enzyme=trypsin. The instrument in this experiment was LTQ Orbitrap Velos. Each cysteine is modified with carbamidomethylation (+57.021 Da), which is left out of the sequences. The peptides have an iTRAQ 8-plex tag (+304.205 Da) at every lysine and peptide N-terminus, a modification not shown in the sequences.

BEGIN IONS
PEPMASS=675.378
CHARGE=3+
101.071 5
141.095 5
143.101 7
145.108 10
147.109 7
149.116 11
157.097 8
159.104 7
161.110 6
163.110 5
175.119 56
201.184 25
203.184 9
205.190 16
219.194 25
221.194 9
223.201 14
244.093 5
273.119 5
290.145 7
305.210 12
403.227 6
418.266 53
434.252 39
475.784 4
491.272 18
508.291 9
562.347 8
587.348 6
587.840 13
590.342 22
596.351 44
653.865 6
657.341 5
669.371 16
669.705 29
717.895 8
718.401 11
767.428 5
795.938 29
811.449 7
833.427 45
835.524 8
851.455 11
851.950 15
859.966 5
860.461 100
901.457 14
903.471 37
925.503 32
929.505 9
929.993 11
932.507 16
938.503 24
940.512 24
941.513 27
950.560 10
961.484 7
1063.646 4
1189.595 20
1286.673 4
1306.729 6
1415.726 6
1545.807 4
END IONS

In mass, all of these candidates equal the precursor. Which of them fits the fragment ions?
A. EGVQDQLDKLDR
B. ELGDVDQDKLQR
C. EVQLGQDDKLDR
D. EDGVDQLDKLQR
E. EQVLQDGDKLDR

A.

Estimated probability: 0.99
Fragment assignments:
ion	m/z
Imm-Q	101.071
int GV	157.097
y1	175.119
int QD	244.093
y2-17	273.119
y2	290.145
tag ion	305.210
y3	403.227
y4^2	418.266
b1	434.252
y5^2	475.784
b2	491.272
a3	562.347
y7-18^2	587.348
y7-17^2	587.840
b3	590.342
y7^2	596.351
y8^2	653.865
precursor-18^3	669.371
precursor-17^3	669.705
y9^2	717.895
b4	718.401
y10^2	767.428
y11^2	795.938
b9^2	811.449
b5	833.427
y4	835.524
b11^2	925.503
y5	950.560
b6	961.484
y6	1063.646
b8	1189.595
y8	1306.729